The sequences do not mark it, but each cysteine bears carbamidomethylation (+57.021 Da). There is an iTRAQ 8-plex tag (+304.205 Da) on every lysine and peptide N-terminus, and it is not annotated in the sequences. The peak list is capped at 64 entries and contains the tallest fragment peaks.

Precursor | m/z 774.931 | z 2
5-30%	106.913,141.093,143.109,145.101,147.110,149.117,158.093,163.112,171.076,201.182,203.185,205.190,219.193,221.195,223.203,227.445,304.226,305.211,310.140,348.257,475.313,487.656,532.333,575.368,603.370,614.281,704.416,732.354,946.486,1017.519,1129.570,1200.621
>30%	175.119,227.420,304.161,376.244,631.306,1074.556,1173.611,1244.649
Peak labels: y1+ (175.119); y2+ (304.161); y5+ (631.306); y6+ (732.354); y8+ (946.486); y9+ (1017.519); y10+ (1074.556); y11+ (1173.611); b1+ (376.244); b2+ (475.313); b3+ (532.333); b4+ (603.370); b5+ (704.416); y1-NH3+ (158.093); y5-NH3+ (614.281); a1+ (348.257); whole tag (305.211)
Top candidate: AVGATLTPTEER
Assignment confidence: firm, 99%
Molecular formula: C59[13C]7H113N18[15N]O23; Theoretical neutral mass: 1547.8462 Da; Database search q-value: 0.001; Residues the ladder does not order: P8-E10

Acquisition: Sample source (organism): Capra hircus. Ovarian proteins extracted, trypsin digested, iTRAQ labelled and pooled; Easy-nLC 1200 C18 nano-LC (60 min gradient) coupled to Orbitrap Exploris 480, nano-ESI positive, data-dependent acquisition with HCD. Recorded for this sample: strain: Anhui white goat; material: ovary; itraq mix: prepubertal and pubertal ovaries. Protease for the digest: trypsin.